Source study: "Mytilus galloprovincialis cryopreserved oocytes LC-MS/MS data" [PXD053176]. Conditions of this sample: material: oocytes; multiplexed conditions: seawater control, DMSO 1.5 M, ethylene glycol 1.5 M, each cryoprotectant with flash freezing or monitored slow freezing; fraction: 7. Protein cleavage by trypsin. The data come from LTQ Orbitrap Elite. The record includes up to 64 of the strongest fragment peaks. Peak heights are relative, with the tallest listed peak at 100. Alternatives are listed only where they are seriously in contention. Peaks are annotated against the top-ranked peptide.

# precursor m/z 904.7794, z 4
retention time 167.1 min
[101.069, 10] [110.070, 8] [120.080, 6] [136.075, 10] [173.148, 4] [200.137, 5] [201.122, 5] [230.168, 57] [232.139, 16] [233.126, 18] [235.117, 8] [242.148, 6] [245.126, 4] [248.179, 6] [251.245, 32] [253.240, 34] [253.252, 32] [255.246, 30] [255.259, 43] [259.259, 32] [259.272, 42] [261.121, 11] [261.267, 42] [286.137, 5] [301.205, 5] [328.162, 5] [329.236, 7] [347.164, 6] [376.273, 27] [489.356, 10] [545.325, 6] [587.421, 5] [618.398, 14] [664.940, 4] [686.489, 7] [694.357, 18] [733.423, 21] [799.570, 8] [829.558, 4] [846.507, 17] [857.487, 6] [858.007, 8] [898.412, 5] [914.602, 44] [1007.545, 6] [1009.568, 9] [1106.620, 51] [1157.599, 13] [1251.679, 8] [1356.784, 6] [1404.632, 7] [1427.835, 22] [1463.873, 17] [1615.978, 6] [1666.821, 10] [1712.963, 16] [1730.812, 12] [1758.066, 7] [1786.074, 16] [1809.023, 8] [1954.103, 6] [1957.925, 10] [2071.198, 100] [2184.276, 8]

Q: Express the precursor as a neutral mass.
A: Taking the proton mass 1.00728 off the m/z and then multiplying by 4 gives 3615.088 Da.

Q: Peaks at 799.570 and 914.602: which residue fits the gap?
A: Here the gap is 115.032, a match for asparagine (N) with deamidation with its residue mass of 115.027.

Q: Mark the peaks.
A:
376.273	y1
489.356	y2
618.398	y3
733.423	y4
846.507	y5
1009.568	y6
1106.620	y7
587.421	b1
686.489	b2
799.570	b3
914.602	b4
664.940	b6++
1786.074	b11
2071.198	b14
2184.276	b15
1758.066	a11
242.148	internal AIG
286.137	internal IN[Deamidated]G
101.069	imm(Q)
136.075	imm(Y)
230.168	tag ion

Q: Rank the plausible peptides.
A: [TMT6plex]-K[TMT6plex]VIN[Deamidated]GK[TMT6plex]PSMAAIGDLQVVPYLDELK[TMT6plex] - near certain

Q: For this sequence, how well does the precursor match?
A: Calculated m/z: 904.7856; error: -6.8 ppm.

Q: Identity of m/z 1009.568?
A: The peak at m/z 1009.568 is y6: the last 6 residues (YLDELK), charge 1+.

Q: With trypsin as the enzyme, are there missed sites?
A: Count: 1. Location: after K1.